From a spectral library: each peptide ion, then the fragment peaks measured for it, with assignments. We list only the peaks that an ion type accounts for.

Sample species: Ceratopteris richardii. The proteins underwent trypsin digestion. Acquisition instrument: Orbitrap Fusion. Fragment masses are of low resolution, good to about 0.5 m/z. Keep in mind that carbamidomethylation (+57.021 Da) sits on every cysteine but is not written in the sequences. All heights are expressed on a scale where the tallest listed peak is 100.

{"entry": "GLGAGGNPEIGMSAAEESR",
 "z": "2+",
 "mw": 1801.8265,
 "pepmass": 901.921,
 "peaks": [[391.06, 19, "y3"], [591.09, 12, "y5"], [607.09, 17, "b8-NH3"], [662.18, 40, "y6"], [749.22, 38, "y7"], [816.77, 31, "y17²⁺"], [849.24, 19, "b10-NH3"], [863.22, 40, "y8-NH3"], [880.18, 35, "y8"], [893.01, 47, "parent-H2O²⁺"], [937.29, 100, "y9"], [938.21, 51, "y9 iso1"], [1050.30, 28, "y10"], [1054.27, 21, "b12"]]}
Match probability: 0.99

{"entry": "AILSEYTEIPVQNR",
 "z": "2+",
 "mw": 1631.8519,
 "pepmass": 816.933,
 "peaks": [[417.25, 3, "y3"], [613.31, 100, "y5"], [614.27, 21, "y5 iso1"], [668.51, 3, "y11²⁺"], [677.38, 4, "b6"], [678.34, 1, "b6 iso1"], [726.43, 18, "y6"], [727.47, 4, "y6 iso1"], [760.27, 4, "b7-H2O"], [778.34, 4, "b7"], [855.44, 7, "y7"], [856.40, 4, "y7 iso1"], [889.43, 10, "b8-H2O"], [890.47, 4, "b8-H2O iso1"], [907.39, 19, "b8"], [908.37, 8, "b8 iso1"], [956.50, 10, "y8"], [957.53, 5, "y8 iso1"], [1002.49, 20, "b9-H2O"], [1020.44, 51, "b9"], [1021.48, 19, "b9 iso1"], [1119.56, 9, "y9"], [1120.62, 5, "y9 iso1"], [1216.62, 3, "b11"], [1217.74, 1, "b11 iso1"], [1335.64, 2, "y11"], [1344.65, 4, "b12"], [1345.68, 1, "b12 iso1"]]}
Match probability: 0.99